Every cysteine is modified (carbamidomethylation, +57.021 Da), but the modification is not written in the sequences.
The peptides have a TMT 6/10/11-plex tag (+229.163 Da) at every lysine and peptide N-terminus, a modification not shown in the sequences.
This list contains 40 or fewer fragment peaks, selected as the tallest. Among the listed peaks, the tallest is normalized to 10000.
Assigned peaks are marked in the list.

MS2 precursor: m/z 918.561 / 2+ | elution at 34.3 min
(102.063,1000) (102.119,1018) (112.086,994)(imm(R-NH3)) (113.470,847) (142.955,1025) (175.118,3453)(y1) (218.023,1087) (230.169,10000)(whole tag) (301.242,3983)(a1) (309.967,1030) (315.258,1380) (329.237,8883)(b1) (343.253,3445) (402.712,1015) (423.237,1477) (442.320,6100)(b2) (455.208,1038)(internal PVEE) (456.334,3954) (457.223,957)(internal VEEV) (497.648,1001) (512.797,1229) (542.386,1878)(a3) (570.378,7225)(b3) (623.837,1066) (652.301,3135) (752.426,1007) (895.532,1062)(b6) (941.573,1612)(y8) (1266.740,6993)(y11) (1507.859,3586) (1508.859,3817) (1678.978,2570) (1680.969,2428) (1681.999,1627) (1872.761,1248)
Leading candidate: VLQPVEEVVVINLR
Confidence: 90%
Molecular formula: C81[13C]4H147N20[15N]O23; Calculated monoisotopic mass: 1835.1083 Da; Explained intensity: 58%; Cleavages seen: 5 of 13; From protein: CD166 antigen (ALCAM, P42292); Position in protein: 182-195; Species: Gallus gallus; Order not shown by the fragments: P4-E6, E7-L13

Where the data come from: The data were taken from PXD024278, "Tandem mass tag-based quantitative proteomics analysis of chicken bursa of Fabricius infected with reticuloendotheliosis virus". The sample originates from Gallus gallus. Experimental condition: strain: specific-pathogen-free chicken; material: bursa of Fabricius; fraction: 5. The digesting enzyme was trypsin. Instrument: Q Exactive Plus (fragmentation by HCD).